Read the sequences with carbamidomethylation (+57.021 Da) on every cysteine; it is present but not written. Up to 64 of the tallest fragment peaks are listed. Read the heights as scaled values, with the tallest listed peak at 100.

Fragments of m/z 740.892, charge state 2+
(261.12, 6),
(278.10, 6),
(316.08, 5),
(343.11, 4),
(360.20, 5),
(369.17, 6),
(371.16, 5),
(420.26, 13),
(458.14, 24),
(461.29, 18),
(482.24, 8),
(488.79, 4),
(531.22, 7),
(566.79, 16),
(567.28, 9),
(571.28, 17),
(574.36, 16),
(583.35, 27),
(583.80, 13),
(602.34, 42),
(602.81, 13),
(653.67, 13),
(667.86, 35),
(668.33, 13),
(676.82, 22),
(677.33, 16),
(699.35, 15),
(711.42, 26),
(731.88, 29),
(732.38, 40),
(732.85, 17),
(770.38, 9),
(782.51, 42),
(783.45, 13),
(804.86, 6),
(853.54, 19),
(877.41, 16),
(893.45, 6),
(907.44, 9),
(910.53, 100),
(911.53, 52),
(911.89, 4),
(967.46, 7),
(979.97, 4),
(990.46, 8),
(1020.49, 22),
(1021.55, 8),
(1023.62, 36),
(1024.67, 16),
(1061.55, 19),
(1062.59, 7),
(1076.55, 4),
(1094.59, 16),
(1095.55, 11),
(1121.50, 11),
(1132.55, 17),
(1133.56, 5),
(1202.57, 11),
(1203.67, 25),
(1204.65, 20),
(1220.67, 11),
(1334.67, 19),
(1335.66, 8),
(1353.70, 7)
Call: DAEAALGAAHITVNK
Probability: 99%
Mods: none
Formula: C63H105N19O22
Calculated monoisotopic mass: 1479.7682 Da
Explained intensity: 63%
Cleavages seen: 12 of 14
Measured neutral mass: 1479.769 Da
Peaks accounted for: y(2) +NK (261.12); y(3) +V (360.20); y(4) +T (461.29); y(5) +I (574.36); y(6) +H (711.42); y(7) +A (782.51); y(8) +A (853.54); y(9) +G (910.53); y(10) +L (1023.62); y(11) +A (1094.59); y(12)^2+ +A (583.35); b(3) +DAE (316.08); b(5) +AA (458.14); b(6) +L (571.28); b(8) +GA (699.35); b(9) +A (770.38); b(10) +H (907.44); b(11) +I (1020.49); b(12) +T (1121.50); b(13) +V (1220.67); b(14) +N (1334.67); b(14)^2+ (667.86); y(3)-NH3 (343.11); y(9)-NH3 (893.45); y(11)-H2O (1076.55); b(4)-H2O (369.17); b(13)-H2O (1202.57); precursor-H2O^2+ (732.38); y(7) M+1 (783.45); y(9) M+1 (911.53); b(11) M+1 (1021.55); y(10) M+1 (1024.67); y(11) M+1 (1095.55); b(14) M+1 (1335.66)

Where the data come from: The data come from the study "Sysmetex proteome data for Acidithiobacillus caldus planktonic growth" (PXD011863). The sample is from Acidithiobacillus caldus. Conditions of this sample: material: planktonic cells. Digestion: trypsin. Spectra from LTQ Orbitrap Elite. MS2 resolution: low (0.5 m/z tolerance).